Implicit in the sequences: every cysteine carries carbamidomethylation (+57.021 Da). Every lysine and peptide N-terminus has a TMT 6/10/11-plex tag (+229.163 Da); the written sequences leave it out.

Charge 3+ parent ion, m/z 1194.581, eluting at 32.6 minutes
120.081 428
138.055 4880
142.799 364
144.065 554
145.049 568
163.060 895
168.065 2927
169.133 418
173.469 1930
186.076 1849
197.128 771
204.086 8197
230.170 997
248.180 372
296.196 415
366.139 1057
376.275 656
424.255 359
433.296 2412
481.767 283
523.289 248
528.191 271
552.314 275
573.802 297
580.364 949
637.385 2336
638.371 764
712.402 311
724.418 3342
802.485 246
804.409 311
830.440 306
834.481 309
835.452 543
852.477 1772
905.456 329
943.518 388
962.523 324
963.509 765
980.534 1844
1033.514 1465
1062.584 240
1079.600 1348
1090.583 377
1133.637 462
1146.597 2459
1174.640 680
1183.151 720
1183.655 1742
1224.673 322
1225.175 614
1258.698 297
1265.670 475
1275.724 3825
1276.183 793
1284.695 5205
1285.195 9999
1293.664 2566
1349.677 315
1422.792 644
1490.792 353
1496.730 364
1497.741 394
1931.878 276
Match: ANWTQLFPVVQQSGFGK carrying about 1216 Da of N-glycan of unsettled composition, 90%
Neutral mass: 3580.721 Da
Identified fragments: imm F = 120.081, oxonium HexNAc fragment = 138.055, oxonium HexNAc fragment = 144.065, oxonium HexNAc-2H2O = 168.065, PV-CO internal = 169.133, oxonium HexNAc-H2O = 186.076, PV internal = 197.128, oxonium HexNAc = 204.086, whole tag = 230.170, PVV internal = 296.196, oxonium HexHexNAc = 366.139, y1 = 376.275, PVVQ internal = 424.255, y2 = 433.296, y7-H2O^2 = 481.767, oxonium Hex2HexNAc = 528.191, PVVQQ internal = 552.314, y3 = 580.364, y4 = 637.385, y10^2 = 638.371, y5 = 724.418, b5 = 830.440, y6-NH3 = 835.452, y6 = 852.477, b6 = 943.518, y7-H2O = 962.523, y7-NH3 = 963.509, y7 = 980.534, y8-NH3 = 1062.584, y8 = 1079.600, b7 = 1090.583, Y0^2 = 1183.151, Y0^2 13C = 1183.655, y10-NH3 = 1258.698, y10 = 1275.724, Y1^2 = 1284.695, Y1^2 13C = 1285.195, y11 = 1422.792

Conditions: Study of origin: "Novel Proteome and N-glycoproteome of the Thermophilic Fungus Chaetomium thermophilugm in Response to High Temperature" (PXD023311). The origin of the sample is Thermochaetoides thermophila. The sample: strain: CGMCC 3.17990; material: mycelium; medium: CCM medium; time: 3 days growth; temperature: 30, 50 and 55 °C mixed in one TMT set; fraction: 15. The digestion used trypsin. Instrument used: Q Exactive Plus. Fragmentation used: HCD.